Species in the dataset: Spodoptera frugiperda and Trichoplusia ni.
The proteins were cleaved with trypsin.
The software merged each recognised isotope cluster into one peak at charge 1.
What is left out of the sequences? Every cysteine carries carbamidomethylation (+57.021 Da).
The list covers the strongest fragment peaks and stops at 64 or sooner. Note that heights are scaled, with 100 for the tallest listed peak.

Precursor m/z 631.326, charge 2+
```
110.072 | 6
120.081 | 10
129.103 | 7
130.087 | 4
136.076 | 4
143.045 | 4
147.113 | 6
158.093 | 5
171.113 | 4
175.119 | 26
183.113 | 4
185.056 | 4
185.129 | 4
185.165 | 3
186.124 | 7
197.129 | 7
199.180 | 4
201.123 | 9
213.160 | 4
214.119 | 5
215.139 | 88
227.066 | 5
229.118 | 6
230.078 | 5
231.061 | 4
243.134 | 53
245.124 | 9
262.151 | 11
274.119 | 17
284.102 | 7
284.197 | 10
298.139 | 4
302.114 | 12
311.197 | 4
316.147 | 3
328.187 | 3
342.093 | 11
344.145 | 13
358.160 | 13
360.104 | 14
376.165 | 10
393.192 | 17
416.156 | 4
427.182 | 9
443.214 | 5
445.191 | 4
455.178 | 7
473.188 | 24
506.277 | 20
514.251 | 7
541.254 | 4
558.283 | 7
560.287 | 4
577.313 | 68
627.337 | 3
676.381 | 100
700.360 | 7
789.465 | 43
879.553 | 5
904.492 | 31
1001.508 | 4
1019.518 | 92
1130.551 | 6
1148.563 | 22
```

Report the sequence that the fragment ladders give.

In neutral form, the 2+ precursor at m/z 631.326 has a mass of 1260.637 Da.

The y ladder begins at 19.018 (water plus a proton) and is read from the C-terminus:
y1 175.119: +156.101 = R
y2 262.151: +87.032 = S
y3 393.192: +131.041 = M
y4 506.277: +113.085 = L/I
y5 577.313: +71.036 = A
y6 676.381: +99.068 = V
y7 789.465: +113.084 = L/I
y8 904.492: +115.027 = D
y9 1019.518: +115.026 = D
y10 1148.563: +129.045 = E
The whole peptide (MH+) lies 113.08 above the last y ion, matching L/I

b fragments, read from the N-terminus, starting with one proton (1.007):
b2 243.134: +242.127 = a gap, perhaps E + L/I, or K + N
b3 358.160: +115.026 = D
b4 473.188: +115.028 = D

Peptide matched to the spectrum: LEDDIVALMSR, computed mass 1260.638 Da. Telling L from I takes more than these masses.

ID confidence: secure, 99%
Annotation:
158.093: y1-NH3
171.113: internal-VA
175.119: y1
185.129: internal-AL
185.165: internal-IV-CO
201.123: internal-DI-CO
213.160: internal-IV
215.139: a2
229.118: internal-DI
231.061: internal-DD
243.134: b2
245.124: y2-NH3
262.151: y2
284.197: internal-IVA
328.187: internal-DIV
342.093: internal-EDD-H2O
344.145: internal-DDI
358.160: b3
360.104: internal-EDD
376.165: y3-NH3
393.192: y3
443.214: internal-DDIV
445.191: a4
455.178: b4-H2O
473.188: b4
506.277: y4
560.287: y5-NH3
577.313: y5
676.381: y6
789.465: y7
904.492: y8
1001.508: y9-H2O
1019.518: y9
1130.551: y10-H2O
1148.563: y10